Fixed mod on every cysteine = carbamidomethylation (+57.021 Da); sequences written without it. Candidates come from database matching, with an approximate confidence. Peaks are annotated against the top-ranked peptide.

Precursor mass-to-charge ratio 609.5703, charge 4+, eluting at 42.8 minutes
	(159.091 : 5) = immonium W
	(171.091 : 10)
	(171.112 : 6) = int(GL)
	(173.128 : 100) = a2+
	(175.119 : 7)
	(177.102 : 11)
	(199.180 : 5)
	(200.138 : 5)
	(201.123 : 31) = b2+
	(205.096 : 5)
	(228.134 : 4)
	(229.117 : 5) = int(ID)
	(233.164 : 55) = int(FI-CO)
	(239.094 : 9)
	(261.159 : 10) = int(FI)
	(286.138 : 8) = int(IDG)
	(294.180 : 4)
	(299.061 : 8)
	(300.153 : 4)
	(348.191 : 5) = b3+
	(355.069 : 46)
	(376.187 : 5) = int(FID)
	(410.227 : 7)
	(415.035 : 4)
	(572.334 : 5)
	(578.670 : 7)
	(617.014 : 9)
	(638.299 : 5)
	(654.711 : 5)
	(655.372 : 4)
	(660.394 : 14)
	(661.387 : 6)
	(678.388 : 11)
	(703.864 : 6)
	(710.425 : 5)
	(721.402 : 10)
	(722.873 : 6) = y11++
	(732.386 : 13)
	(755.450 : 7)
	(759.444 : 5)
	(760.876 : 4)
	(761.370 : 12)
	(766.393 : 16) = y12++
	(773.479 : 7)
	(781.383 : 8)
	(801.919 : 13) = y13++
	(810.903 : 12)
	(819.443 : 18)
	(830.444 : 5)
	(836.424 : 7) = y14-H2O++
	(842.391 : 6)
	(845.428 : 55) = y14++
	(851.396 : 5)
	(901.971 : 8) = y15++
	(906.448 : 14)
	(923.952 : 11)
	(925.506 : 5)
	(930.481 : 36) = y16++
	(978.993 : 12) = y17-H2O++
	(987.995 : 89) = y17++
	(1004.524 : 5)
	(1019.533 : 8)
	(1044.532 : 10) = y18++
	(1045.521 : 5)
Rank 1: TVFIDGLSASWDEDRVRDLLK (0.99)
Modifications: none | Molecular formula: C108H171N29O35 | Calculated mass: 2434.2492 Da | Order taken from the database: T1-V2, W11-K21

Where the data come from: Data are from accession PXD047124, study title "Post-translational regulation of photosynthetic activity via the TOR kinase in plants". The material is from Nicotiana benthamiana. Proteins were cut into peptides with trypsin. The instrument in this experiment was Q Exactive; ions were fragmented by HCD.